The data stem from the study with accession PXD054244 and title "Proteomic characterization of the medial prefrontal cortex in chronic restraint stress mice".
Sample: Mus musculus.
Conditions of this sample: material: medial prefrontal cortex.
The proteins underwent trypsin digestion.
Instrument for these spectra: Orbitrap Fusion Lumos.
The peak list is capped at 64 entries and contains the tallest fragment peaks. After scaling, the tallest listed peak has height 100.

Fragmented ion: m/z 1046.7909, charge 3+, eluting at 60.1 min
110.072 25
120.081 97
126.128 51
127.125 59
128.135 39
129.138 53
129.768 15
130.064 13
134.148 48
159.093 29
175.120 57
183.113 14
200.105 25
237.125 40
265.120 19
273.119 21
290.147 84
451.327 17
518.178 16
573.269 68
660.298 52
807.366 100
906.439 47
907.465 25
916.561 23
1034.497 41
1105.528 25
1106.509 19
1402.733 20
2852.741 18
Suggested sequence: TYAQSQGWWTGDDEFNFAQVFSPADDR
Reliability: high
Modifications: none | Formula: C141H188N36O47 | Error: +2.6 ppm | Share of listed intensity explained: 61% | Protein match: Secernin-1 (Scrn1, Q9CZC8) | Measured neutral mass: 3137.351 Da | Residues the ladder does not order: T1-Y2, A3-F17, P23-D25
Peak identities: y(7) = 807.37, imm F = 120.08, y(2) = 290.15, y(5) = 573.27, y(1) = 175.12, y(6) = 660.30, y(8) = 906.44, y(9) = 1034.50, a(2) = 237.13, imm W = 159.09, internal AQ = 200.11, y(10) = 1105.53, y(2)-NH3 = 273.12, b(2) = 265.12